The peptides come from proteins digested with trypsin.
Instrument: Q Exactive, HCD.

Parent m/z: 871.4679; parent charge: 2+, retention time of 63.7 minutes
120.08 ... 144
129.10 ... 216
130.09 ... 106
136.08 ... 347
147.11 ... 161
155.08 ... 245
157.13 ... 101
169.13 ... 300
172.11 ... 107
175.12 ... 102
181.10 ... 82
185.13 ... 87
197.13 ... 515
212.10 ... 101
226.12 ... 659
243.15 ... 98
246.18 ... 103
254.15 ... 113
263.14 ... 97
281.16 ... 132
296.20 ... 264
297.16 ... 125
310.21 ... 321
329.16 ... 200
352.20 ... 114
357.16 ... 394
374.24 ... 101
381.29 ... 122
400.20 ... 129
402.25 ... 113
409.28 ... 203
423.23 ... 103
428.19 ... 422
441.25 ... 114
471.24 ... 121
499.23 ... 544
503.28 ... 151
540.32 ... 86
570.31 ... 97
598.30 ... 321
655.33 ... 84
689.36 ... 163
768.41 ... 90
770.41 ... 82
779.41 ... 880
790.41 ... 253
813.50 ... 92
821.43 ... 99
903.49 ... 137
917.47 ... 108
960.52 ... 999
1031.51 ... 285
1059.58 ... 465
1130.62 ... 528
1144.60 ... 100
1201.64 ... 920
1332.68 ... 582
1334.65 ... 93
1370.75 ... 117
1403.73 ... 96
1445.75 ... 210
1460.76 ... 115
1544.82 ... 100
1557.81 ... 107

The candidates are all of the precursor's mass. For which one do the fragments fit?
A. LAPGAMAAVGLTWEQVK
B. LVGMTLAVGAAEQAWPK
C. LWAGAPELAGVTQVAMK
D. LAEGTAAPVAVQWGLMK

A. Count of matched b and y ions: 15 for A, 1 for B, 1 for C and 4 for D.

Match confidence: 99%
Labelled peaks:
  147.11 y1
  246.18 y2
  374.24 y3
  503.28 y4
  689.36 y5
  790.41 y6
  903.49 y7
  960.52 y8
  1059.58 y9
  1130.62 y10
  1403.73 y13
  1460.76 y14
  1557.81 y15
  779.41 y15^2+
  185.13 b2
  129.10 y1-18
  130.09 y1-17
  770.41 y15-18^2+
  821.43 b10-18
  157.13 a2
  155.08 int(PG)
  226.12 int(APG)
  297.16 int(APGA)
  357.16 int(PGAM)
  428.19 int(PGAMA)
  499.23 int(PGAMAA)